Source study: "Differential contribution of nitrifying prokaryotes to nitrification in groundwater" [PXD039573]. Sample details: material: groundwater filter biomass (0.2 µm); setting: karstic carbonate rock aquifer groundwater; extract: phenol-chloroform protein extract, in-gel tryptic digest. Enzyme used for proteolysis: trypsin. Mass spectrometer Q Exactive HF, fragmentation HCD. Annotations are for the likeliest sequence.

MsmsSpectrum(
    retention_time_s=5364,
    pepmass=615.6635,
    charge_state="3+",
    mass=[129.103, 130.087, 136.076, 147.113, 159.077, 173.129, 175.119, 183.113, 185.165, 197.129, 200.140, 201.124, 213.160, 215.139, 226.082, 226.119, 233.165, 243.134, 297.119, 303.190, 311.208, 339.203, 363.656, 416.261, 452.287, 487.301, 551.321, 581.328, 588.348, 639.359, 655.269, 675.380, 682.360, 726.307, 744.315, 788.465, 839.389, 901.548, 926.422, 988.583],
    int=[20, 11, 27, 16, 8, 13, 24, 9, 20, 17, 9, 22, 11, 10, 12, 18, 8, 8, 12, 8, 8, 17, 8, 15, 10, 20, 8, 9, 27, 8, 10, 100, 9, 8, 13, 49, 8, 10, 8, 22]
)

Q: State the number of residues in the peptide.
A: The peptide has 17 residues.

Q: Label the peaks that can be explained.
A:
* 175.12 = y1
* 416.26 = y3
* 487.30 = y4
* 588.35 = y5
* 675.38 = y6
* 788.47 = y7
* 901.55 = y8
* 988.58 = y9
* 744.32 = b7
* 226.08 = b2-H2O
* 297.12 = b3-H2O
* 655.27 = b6-H2O
* 726.31 = b7-H2O
* 839.39 = b8-H2O
* 926.42 = b9-H2O
* 173.13 = int IS-CO
* 183.11 = int IS-H2O
* 201.12 = int IS

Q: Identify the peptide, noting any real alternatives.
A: ENAEQTAISLISTAIQR
Estimated confidence: 0.99
Other candidates: nothing close

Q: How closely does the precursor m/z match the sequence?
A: A theoretical m/z of 615.6619 puts the error at +2.6 ppm.

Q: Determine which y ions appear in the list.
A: y1, y3, y4, y5, y6, y7, y8 and y9.

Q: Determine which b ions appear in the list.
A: b7.

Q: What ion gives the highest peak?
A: The ion at m/z 675.380 is y6, corresponding to the last 6 residues (STAIQR), charge 1+.